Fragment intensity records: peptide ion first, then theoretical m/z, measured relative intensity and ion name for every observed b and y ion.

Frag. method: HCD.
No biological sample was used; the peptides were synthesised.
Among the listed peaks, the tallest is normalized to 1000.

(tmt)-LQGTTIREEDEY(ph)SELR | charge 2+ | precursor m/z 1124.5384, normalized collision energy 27
1960.874 / 150 = b14; 1777.764 / 60 = y14; 1501.770 / 130 = b11; 1405.563 / 90 = y10; 1372.727 / 950 = b10;
1257.700 / 170 = b9; 1249.462 / 80 = y9; 1128.657 / 120 = b8; 1120.419 / 70 = y8; 1037.483 / 110 = b15²⁺;
999.615 / 110 = b7; 991.377 / 270 = y7; 953.415 / 80 = y15²⁺; 876.350 / 1000 = y6; 843.514 / 60 = b6;
747.307 / 220 = y5; 730.430 / 70 = b5; 629.382 / 50 = b4; 504.278 / 80 = y4; 471.313 / 140 = b2;
417.246 / 50 = y3; 343.254 / 110 = b1; 288.203 / 530 = y2; 175.119 / 320 = y1

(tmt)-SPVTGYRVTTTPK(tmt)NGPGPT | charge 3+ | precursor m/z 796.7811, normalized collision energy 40
1299.711 / 110 = y11; 1190.673 / 60 = b9; 1097.615 / 100 = y9; 1036.571 / 150 = y18²⁺; 996.568 / 280 = y8;
899.515 / 60 = y7; 834.456 / 120 = b6; 696.888 / 90 = b11²⁺; 671.393 / 360 = b5; 646.364 / 50 = b10²⁺;
614.371 / 250 = b4; 595.840 / 80 = b9²⁺; 542.257 / 60 = y6; 513.323 / 410 = b3; 495.782 / 90 = b7²⁺;
428.214 / 160 = y5; 371.193 / 370 = y4; 317.202 / 1000 = b1; 274.140 / 180 = y3; 217.118 / 770 = y2

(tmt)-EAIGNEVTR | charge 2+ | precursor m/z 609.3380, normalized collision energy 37
1043.557 / 200 = b8; 942.509 / 270 = b7; 859.463 / 630 = y8; 843.441 / 1000 = b6; 788.426 / 220 = y7;
714.398 / 520 = b5; 675.342 / 270 = y6; 618.321 / 40 = y5; 600.355 / 400 = b4; 543.334 / 370 = b3;
504.278 / 40 = y4; 430.250 / 370 = b2; 375.235 / 250 = y3; 359.213 / 360 = b1; 276.167 / 80 = y2;
175.119 / 450 = y1

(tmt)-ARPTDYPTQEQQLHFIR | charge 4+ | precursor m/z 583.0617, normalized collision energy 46
1131.600 / 20 = b8; 1070.574 / 20 = y8; 941.532 / 20 = y7; 933.499 / 50 = b6; 813.473 / 40 = y6;
770.436 / 180 = b5; 758.883 / 20 = b11²⁺; 694.854 / 50 = b10²⁺; 685.414 / 90 = y5; 681.348 / 20 = b15³⁺;
630.333 / 90 = b9²⁺; 572.330 / 190 = y4; 566.303 / 120 = b8²⁺; 515.780 / 120 = b7²⁺; 467.253 / 340 = b6²⁺;
457.308 / 30 = b2; 435.271 / 190 = y3; 385.722 / 1000 = b5²⁺; 328.208 / 20 = b4²⁺; 301.207 / 20 = b1;
288.203 / 80 = y2; 286.669 / 70 = y4²⁺; 229.158 / 30 = b2²⁺; 175.119 / 210 = y1

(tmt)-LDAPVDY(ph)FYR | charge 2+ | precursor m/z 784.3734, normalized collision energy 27
1393.628 / 80 = b9; 1230.565 / 60 = b8; 1225.493 / 130 = y9; 1110.466 / 510 = y8; 1083.496 / 70 = b7;
1039.428 / 230 = y7; 843.307 / 30 = y5; 840.466 / 440 = b6; 728.280 / 520 = y4; 725.440 / 80 = b5;
529.318 / 310 = b3; 485.251 / 30 = y3; 458.281 / 1000 = b2; 343.254 / 220 = b1; 338.182 / 40 = y2;
175.119 / 280 = y1

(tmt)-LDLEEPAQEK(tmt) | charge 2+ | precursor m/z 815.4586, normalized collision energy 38
1287.663 / 70 = y9; 1254.641 / 40 = b9; 1172.636 / 100 = y8; 1125.599 / 60 = b8; 1059.552 / 70 = y7;
997.540 / 60 = b7; 930.509 / 140 = y6; 926.503 / 50 = b6; 829.450 / 520 = b5; 704.414 / 70 = y4;
700.408 / 480 = b4; 644.335 / 70 = y9²⁺; 633.377 / 160 = y3; 571.365 / 210 = b3; 505.318 / 210 = y2;
458.281 / 1000 = b2; 376.276 / 420 = y1; 343.254 / 240 = b1